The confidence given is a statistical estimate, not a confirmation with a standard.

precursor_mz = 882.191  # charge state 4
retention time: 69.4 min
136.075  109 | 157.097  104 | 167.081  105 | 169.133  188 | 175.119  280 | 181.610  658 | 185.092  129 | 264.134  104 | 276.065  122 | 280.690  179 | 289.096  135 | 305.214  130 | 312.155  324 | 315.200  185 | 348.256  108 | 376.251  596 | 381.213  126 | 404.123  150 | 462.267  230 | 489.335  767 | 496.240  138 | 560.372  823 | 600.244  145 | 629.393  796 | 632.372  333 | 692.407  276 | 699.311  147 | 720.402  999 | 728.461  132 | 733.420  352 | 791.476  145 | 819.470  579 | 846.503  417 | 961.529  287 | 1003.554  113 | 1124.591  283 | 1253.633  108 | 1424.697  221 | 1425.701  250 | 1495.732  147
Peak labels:
ion	m/z
y1+ +R	175.119
y4+ +STV	462.267
y6+ +GL	632.372
y7+ +T	733.420
y8+ +L	846.503
y9+ +D	961.529
y10+ +Y	1124.591
y11+ +E	1253.633
y13+ +GN	1424.697
y14+ +A	1495.732
b1+ +(tmtpro)-A	376.251
b2+ +L	489.335
b3+ +A	560.372
b4+ +C(cam)	720.402
b5+ +V	819.470
b7+ +PS	1003.554
a1+	348.256
a4+	692.407
a5+	791.476
int. PS-CO	157.097
int. PS-H2O	167.081
int. PS	185.092
int. DC(cam)	276.065
int. C(cam)Q	289.096
int. PVD	312.155
int. VPSP	381.213
int. DC(cam)Q	404.123
int. PSPVD	496.240
int. PVDC(cam)Q	600.244
int. PVDC(cam)QV	699.311
imm(Y)	136.075
intact tag	305.214
y13+ M+1	1425.701
Likeliest peptide: (tmtpro)-ALAC(cam)VPSPVDC(cam)QVTDLAGNEYDLTGLSTVR (99%)
PTMs: a TMTpro tag on the N-terminus, carbamidomethylation on C4 and carbamidomethylation on C11; Source protein: Cation-independent mannose-6-phosphate receptor (IGF2R, P11717); Measured neutral mass: 3524.735 Da; Cleavage: one end was not made by the enzyme

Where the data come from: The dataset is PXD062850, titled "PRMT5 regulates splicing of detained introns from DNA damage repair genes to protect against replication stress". Organism(s): Homo sapiens. Experimental condition: material: Merkel cell carcinoma cells. Proteolytic enzyme: trypsin. The measurements used Orbitrap Eclipse as the mass spectrometer and HCD for fragmentation.